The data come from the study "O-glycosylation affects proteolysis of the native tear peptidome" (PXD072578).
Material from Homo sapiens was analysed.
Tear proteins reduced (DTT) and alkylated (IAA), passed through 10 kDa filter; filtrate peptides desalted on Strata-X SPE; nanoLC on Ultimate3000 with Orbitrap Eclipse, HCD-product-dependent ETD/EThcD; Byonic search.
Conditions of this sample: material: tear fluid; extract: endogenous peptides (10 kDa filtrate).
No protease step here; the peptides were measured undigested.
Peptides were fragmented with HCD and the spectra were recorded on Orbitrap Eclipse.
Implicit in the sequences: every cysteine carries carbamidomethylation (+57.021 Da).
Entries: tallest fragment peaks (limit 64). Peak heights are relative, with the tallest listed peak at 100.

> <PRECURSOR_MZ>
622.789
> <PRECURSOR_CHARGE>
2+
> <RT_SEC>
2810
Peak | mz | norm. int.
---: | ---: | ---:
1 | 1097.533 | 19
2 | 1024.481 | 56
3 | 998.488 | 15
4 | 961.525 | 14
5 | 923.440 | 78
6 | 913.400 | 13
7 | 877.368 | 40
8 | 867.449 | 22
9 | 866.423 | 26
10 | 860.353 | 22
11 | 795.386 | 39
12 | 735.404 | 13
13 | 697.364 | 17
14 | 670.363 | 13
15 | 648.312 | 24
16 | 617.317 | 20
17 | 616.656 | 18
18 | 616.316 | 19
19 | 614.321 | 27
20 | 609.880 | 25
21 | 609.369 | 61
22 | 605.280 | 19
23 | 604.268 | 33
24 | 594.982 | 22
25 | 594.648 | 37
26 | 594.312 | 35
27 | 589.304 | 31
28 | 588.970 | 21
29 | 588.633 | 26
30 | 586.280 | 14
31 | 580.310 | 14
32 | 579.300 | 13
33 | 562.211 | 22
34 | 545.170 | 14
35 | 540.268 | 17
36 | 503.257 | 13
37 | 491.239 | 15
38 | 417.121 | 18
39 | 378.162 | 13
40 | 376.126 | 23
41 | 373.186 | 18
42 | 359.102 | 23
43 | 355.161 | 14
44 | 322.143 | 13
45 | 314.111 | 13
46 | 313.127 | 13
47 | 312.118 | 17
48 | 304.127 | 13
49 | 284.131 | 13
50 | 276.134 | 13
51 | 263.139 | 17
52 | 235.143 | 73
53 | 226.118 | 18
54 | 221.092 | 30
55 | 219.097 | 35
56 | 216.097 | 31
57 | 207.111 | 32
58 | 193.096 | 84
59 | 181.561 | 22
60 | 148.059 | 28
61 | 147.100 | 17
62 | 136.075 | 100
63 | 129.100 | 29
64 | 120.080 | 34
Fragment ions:
- 148.059: y1 +E
- 219.097: y2 +A
- 648.312: y5 +RCL
- 795.386: y6 +F
- 866.423: y7 +A
- 923.440: y8 +G
- 1024.481: y9 +T
- 221.092: b2 +GY
- 322.143: b3 +T
- 913.400: b8
- 1097.533: b10 +LA
- 304.127: b3-H2O
- 540.268: b10-H2O²⁺
- 193.096: a2
- 276.134: internal GAF
- 120.080: imm F
- 136.075: imm Y
Rank 1: GYTGAFRCLAE
Match probability: 99%
Modified residues: only the fixed ones
Intensity explained: 37%
Bond coverage: 8 of 10
Taxon: Homo sapiens
Stretches of unproven order: G1-Y2, R7-C8